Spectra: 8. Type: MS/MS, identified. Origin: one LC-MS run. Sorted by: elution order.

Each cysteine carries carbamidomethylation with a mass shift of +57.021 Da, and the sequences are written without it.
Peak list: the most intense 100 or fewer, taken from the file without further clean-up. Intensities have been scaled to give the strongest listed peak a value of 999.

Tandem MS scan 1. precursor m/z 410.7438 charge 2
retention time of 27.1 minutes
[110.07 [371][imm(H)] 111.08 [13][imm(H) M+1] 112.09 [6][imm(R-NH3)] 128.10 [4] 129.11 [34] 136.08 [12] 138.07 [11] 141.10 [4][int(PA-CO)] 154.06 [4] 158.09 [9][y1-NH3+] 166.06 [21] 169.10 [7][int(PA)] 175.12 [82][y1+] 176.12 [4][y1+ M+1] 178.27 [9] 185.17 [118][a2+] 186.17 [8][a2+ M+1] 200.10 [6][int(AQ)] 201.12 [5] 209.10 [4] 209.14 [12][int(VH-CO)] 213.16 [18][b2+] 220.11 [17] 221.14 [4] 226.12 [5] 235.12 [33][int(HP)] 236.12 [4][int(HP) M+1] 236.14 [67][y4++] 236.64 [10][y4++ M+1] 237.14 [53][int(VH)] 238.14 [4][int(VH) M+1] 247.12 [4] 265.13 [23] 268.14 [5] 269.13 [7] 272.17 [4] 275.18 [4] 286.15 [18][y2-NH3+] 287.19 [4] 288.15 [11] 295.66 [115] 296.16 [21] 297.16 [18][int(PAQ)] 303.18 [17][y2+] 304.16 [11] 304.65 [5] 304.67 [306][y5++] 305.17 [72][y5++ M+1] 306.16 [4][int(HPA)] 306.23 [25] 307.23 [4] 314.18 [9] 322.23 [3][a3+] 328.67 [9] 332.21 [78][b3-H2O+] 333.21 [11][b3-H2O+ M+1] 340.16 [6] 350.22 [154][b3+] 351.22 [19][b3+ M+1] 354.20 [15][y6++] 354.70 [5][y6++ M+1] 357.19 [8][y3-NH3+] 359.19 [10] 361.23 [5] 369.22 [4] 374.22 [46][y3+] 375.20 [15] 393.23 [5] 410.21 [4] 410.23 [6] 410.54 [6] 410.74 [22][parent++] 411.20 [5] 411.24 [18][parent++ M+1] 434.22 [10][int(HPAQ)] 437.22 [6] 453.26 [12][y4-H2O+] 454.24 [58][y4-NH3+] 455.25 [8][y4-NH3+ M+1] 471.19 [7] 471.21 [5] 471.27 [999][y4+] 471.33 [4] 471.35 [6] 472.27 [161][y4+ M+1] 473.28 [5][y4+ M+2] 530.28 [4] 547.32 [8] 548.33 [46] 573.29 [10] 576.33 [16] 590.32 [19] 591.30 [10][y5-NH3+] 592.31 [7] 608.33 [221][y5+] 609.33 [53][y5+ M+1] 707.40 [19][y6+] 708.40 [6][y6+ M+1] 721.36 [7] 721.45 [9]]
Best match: LVHPAQR 99%
Modifications: none | Molecular formula: C36H61N13O9 | Observed mass: 819.473 Da | Residues the ladder does not order: none

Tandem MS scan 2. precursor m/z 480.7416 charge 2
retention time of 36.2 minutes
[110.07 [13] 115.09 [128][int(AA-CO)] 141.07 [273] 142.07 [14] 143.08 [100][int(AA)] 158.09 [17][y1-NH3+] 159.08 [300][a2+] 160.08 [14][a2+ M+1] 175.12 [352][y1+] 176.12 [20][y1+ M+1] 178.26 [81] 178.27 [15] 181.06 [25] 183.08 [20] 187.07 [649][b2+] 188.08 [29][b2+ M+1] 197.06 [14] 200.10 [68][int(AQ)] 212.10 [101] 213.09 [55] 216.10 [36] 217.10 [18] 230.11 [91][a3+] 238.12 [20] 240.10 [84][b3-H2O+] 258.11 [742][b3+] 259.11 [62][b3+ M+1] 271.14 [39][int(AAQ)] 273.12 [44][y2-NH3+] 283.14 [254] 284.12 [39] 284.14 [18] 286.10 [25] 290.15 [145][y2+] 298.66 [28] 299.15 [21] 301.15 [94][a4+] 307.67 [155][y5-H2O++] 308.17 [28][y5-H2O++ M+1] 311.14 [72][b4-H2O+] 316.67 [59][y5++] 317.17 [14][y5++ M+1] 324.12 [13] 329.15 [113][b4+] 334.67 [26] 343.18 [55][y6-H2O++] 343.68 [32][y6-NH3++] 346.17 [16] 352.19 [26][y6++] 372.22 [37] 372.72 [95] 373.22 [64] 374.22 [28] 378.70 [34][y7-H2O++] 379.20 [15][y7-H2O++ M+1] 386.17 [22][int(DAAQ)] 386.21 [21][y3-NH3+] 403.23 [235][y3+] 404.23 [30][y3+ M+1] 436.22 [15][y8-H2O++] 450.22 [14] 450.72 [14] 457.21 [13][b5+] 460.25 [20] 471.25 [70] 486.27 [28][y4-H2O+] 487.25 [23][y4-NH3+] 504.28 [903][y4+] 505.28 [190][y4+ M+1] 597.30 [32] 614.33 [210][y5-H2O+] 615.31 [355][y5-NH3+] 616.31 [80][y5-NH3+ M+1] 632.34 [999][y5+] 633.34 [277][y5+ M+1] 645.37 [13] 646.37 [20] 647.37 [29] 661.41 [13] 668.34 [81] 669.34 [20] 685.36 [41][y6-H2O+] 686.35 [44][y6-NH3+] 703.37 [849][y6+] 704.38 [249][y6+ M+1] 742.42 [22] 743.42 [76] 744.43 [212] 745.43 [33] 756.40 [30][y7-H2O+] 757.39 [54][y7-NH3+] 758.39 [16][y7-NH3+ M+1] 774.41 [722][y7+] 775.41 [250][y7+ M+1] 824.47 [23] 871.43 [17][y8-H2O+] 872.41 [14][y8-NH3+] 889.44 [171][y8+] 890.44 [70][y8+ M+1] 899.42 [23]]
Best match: ADAAQTLDR 99%
Modifications: none | Molecular formula: C38H65N13O16 | Observed mass: 959.469 Da | Residues the ladder does not order: none

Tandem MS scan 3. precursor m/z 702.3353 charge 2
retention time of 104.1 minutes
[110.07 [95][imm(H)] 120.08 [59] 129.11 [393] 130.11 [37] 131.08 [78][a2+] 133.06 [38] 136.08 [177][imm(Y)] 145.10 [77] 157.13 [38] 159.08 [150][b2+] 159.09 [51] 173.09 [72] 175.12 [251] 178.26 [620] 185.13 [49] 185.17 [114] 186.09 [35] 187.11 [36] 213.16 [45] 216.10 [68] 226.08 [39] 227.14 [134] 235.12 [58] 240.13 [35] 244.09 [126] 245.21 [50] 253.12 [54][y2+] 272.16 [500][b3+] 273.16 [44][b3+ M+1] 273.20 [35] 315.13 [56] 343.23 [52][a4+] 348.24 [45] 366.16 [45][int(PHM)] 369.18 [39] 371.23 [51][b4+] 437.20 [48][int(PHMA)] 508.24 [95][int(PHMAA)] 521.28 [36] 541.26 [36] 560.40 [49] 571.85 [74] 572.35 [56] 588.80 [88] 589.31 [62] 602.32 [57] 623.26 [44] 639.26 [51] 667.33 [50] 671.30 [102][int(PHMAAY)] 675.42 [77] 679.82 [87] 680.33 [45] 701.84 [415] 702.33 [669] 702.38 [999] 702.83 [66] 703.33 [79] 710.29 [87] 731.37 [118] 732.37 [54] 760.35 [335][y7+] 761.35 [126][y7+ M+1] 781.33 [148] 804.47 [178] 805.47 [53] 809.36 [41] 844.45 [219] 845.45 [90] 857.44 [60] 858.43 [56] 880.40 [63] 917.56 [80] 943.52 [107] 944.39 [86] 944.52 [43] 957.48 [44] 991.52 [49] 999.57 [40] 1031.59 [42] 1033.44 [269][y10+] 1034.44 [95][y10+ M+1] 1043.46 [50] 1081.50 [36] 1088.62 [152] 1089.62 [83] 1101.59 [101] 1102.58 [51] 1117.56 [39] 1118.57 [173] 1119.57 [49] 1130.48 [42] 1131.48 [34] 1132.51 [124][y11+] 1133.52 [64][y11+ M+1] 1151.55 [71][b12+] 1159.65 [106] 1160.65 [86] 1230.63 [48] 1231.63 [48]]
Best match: SALVSADPHMAAYA 99%
Modifications: none | Molecular formula: C61H94N16O20S | Observed mass: 1402.656 Da | Residues the ladder does not order: S1-A2, S5-D7, P8-A12, Y13-A14

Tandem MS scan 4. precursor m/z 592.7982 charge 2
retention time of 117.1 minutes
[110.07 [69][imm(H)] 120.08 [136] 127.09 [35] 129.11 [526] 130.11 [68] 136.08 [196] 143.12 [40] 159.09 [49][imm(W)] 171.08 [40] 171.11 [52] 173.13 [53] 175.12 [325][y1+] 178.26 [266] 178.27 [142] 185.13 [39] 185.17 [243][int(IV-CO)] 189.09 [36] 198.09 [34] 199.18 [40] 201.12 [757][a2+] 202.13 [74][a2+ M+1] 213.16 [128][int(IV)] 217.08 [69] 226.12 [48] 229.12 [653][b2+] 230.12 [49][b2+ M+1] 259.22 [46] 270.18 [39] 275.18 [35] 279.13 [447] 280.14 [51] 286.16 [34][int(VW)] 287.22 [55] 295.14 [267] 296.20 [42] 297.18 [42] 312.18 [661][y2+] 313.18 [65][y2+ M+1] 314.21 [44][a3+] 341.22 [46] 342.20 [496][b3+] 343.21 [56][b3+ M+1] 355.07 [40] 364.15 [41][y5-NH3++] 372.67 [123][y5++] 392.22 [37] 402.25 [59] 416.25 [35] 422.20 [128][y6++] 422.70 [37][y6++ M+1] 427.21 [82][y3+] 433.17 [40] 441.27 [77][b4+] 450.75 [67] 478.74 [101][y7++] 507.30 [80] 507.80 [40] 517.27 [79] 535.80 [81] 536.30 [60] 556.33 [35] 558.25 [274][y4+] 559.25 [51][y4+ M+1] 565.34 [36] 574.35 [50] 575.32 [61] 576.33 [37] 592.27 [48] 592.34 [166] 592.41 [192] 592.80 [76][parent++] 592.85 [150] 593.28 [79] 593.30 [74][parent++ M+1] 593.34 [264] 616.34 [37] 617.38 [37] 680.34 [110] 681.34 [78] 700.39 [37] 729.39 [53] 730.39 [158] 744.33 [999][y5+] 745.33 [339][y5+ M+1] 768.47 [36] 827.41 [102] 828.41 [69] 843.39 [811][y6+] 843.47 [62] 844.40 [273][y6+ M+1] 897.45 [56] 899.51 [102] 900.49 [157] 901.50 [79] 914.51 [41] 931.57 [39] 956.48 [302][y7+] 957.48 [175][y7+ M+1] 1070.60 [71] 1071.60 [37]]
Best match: DIIVWMDHR 99%
Modifications: none | Molecular formula: C53H81N15O14S | Observed mass: 1183.582 Da | Residues the ladder does not order: D1-I2

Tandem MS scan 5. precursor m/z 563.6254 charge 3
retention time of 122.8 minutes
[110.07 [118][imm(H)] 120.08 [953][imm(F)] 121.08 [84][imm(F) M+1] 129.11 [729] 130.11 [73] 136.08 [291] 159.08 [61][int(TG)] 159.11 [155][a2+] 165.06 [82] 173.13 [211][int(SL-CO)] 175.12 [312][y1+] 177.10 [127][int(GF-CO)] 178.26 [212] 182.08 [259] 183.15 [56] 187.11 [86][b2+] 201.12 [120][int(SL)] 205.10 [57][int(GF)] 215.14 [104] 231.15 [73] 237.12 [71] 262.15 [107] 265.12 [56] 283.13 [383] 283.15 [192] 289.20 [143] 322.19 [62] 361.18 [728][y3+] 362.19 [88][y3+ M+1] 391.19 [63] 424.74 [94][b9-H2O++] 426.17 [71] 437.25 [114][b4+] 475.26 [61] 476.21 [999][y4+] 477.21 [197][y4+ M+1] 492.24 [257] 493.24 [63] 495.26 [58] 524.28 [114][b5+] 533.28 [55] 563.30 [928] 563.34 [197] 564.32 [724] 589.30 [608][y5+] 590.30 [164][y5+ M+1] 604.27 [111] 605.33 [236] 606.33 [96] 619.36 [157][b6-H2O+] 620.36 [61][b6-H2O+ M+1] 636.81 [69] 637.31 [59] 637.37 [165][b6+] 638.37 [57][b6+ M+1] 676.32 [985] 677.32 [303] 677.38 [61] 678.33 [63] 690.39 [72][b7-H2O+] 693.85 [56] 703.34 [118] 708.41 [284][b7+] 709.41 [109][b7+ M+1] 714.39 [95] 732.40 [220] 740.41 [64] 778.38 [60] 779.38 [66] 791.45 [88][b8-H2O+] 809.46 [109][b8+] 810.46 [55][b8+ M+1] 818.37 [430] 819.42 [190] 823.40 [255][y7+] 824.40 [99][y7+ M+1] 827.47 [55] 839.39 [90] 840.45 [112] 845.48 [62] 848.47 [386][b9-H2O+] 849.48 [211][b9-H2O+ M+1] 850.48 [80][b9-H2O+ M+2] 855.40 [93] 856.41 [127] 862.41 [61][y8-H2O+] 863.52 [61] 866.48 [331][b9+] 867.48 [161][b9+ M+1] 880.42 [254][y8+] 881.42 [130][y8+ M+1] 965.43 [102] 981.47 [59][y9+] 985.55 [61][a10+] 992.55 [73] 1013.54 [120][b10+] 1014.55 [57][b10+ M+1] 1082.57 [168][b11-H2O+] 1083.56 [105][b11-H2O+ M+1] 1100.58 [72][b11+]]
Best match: SVLHSLATGFSLDGER 99%
Modifications: none | Molecular formula: C73H117N21O25 | Observed mass: 1687.854 Da | Residues the ladder does not order: S1-V2, L3-H4, G14-E15

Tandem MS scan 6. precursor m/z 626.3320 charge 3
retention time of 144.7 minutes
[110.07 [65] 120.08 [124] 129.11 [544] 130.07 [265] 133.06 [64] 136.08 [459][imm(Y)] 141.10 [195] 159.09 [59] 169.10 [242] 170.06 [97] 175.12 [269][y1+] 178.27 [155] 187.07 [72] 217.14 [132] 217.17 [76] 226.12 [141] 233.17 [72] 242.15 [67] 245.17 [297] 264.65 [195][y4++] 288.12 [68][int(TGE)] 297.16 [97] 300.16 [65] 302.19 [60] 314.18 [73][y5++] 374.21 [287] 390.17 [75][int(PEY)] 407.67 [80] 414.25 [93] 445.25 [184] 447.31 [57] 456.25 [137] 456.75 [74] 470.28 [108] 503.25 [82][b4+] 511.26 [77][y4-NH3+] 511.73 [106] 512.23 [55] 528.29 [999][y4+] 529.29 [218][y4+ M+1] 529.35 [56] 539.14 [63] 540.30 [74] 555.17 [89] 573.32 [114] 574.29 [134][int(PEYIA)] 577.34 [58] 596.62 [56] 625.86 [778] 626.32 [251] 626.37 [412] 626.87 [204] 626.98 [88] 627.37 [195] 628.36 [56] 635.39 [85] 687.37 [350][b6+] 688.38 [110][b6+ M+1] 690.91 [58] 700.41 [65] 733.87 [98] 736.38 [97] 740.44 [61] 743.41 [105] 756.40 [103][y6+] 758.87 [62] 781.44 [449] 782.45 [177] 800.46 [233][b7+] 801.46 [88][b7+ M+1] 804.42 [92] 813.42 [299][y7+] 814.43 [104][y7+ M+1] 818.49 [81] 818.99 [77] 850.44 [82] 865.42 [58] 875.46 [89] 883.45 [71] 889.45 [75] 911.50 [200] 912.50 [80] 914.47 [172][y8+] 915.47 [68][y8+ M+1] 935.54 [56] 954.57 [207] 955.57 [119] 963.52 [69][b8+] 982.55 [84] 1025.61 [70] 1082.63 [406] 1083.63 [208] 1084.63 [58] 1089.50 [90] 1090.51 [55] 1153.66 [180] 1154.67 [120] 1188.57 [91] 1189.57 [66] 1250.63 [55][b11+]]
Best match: IPEYIAIYTGEVPQQR 99%
Modifications: none | Molecular formula: C86H133N21O26 | Observed mass: 1875.974 Da | Residues the ladder does not order: I1-Y4, I5-A6, P13-Q15

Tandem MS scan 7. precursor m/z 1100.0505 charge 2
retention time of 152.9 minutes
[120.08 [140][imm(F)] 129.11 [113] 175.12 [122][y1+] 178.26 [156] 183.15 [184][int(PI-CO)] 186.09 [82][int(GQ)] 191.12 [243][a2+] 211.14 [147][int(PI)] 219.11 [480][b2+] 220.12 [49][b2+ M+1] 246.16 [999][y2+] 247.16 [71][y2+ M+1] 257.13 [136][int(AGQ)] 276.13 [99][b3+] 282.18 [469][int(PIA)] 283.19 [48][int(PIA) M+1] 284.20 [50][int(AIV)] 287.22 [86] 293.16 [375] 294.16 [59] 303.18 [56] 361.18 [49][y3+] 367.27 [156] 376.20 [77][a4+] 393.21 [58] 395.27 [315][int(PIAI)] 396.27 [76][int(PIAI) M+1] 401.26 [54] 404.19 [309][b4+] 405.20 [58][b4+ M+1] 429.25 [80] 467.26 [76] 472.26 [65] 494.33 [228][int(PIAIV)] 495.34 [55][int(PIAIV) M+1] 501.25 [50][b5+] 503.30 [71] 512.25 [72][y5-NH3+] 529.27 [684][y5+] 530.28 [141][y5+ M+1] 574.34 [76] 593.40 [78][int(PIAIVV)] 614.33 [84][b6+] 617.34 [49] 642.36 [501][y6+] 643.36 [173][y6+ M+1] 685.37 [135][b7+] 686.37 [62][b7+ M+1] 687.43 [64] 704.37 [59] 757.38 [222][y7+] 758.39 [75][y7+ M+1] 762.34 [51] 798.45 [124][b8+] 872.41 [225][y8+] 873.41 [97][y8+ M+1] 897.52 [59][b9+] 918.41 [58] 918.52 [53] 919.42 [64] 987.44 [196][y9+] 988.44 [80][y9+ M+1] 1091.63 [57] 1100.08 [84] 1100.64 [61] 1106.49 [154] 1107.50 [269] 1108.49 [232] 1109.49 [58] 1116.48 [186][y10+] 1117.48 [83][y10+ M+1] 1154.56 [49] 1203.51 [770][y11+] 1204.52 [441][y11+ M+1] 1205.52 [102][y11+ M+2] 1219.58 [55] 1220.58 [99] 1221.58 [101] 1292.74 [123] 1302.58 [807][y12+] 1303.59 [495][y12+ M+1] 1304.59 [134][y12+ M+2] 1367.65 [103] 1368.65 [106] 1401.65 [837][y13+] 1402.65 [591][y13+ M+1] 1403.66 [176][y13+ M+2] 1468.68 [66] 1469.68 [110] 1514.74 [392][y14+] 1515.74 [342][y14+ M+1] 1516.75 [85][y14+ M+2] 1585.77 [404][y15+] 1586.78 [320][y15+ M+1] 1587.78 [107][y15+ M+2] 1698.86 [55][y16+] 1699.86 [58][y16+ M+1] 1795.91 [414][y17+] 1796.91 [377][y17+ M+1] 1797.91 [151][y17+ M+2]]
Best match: FAGQPIAIVVSEDDDIPADAR 99%
Modifications: none | Molecular formula: C96H151N25O34 | Observed mass: 2198.086 Da | Residues the ladder does not order: F1-A2, P17-A18

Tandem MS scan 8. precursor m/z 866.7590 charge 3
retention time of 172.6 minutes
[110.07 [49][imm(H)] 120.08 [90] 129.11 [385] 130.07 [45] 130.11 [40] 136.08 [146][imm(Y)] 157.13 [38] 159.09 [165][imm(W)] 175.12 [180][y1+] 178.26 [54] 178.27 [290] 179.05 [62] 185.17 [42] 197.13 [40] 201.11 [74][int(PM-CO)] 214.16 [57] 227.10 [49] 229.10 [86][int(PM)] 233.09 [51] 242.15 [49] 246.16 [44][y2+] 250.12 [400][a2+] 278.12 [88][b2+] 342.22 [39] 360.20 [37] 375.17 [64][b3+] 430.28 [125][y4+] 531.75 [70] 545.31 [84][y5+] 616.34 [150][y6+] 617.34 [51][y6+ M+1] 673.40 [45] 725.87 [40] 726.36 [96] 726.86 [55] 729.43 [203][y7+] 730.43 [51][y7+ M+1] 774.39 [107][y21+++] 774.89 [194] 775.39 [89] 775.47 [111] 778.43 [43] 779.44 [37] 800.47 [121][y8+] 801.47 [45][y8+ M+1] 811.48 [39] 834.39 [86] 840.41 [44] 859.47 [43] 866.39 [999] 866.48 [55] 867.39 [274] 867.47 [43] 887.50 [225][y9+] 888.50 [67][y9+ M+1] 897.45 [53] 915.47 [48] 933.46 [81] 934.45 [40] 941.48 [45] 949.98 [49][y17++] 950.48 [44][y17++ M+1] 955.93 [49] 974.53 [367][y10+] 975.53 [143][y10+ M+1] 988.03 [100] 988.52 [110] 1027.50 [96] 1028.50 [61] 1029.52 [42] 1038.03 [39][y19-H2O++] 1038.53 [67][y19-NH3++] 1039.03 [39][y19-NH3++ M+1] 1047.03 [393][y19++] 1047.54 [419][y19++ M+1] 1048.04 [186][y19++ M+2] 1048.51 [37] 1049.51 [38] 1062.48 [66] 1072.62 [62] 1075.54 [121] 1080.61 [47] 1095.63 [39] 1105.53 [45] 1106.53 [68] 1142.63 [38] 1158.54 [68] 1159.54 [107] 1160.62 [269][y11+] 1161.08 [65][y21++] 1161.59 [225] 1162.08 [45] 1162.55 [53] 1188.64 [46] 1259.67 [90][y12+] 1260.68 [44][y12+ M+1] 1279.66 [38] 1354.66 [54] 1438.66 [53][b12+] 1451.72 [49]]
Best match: NYPMPPHTSWQVWSSALADALAR 99%
Modifications: none | Molecular formula: C118H172N32O33S | Observed mass: 2597.255 Da | Residues the ladder does not order: N1-Y2, H7-Q11, A20-L21

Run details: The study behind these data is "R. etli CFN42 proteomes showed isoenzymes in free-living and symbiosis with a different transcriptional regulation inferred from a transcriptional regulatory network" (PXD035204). Taxonomy: Rhizobium etli CFN 42. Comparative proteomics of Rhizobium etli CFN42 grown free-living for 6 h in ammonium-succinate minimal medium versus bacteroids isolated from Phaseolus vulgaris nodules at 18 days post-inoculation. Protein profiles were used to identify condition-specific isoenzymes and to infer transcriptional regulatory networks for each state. Sample details: strain: CFN42; material: free-living cells; setting: free-living culture; time: 6 h growth; medium: minimal medium with ammonium chloride and succinate. Digest: trypsin. Spectra were recorded on LTQ using HCD fragmentation.